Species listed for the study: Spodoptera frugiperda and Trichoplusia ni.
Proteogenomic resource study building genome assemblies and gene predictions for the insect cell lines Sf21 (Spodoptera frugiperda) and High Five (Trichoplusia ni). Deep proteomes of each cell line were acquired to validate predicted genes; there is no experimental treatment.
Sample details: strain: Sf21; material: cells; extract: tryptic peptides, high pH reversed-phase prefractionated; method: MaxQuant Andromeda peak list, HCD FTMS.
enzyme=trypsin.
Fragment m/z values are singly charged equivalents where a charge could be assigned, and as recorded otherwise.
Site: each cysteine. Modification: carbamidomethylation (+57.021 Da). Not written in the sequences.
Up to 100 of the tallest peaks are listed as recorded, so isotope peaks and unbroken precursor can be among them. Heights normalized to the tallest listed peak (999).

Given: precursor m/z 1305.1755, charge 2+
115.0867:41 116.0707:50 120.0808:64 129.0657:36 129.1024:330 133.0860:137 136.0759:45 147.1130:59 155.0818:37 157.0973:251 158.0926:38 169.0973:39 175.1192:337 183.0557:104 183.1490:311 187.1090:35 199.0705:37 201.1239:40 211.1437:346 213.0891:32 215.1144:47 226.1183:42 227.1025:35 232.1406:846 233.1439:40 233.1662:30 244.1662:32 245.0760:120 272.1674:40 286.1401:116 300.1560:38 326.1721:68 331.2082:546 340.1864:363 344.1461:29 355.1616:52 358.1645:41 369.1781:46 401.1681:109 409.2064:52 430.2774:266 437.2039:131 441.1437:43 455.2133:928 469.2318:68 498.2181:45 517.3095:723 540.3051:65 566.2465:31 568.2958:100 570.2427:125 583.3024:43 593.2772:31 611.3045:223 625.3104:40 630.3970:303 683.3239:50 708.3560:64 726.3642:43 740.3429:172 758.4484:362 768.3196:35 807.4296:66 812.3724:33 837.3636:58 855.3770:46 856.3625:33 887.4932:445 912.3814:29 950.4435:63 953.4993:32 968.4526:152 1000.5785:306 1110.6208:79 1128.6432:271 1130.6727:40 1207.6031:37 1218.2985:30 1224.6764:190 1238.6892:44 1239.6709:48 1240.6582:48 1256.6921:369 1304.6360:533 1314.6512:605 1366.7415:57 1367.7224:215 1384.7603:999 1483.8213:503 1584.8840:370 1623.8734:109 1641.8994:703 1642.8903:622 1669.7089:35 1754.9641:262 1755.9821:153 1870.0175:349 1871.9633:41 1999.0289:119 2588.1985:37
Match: GVEDPLEDLGTVQQQLEQLSVVGR, firm
Formula: C111H185N31O41
Share of listed intensity explained: 79%
Peptide ends: one end was not made by the enzyme
Order not fixed by the main ion series: G1-V2
Labelled peaks: 1384.7603 y12, 455.2133 int(EDPL), 232.1406 y2, 517.3095 y5, 1641.8994 y15, 1642.8903 y15 13C, 331.2082 y3, 1483.8213 y13, 887.4932 y8, 1584.8840 y14, 1256.6921 y11, 340.1864 int(PLE), 758.4484 y7, 1870.0175 y17, 211.1437 int(PL), 175.1192 y1, 129.1024 a2, 183.1490 int(PL-CO), 1000.5785 y9, 630.3970 y6, 1128.6432 y10, 430.2774 y4, 1754.9641 y16, 157.0973 b2, 611.3045 b6, 1367.7224 y12-NH3, 740.3429 b7, 1755.9821 y16 13C, 968.4526 b9, 245.0760 int(ED), 1999.0289 y18, 286.1401 b3, 401.1681 b4, 1623.8734 y15-H2O, 568.2958 int(PLEDL), 1110.6208 y10-H2O, 326.1721 int(DPL), 950.4435 b9-H2O, 837.3636 b8-H2O, 1366.7415 y12-H2O, 1239.6709 y11-NH3, 215.1144 y2-NH3, 855.3770 b8, 498.2181 b5, 1238.6892 y11-H2O, 201.1239 int(TV), 233.1439 y2 13C, 169.0973 int(SV-H2O), 158.0926 y1-NH3, 1207.6031 b12-H2O, 187.1090 int(SV), 213.0891 int(DP), 344.1461 int(VED)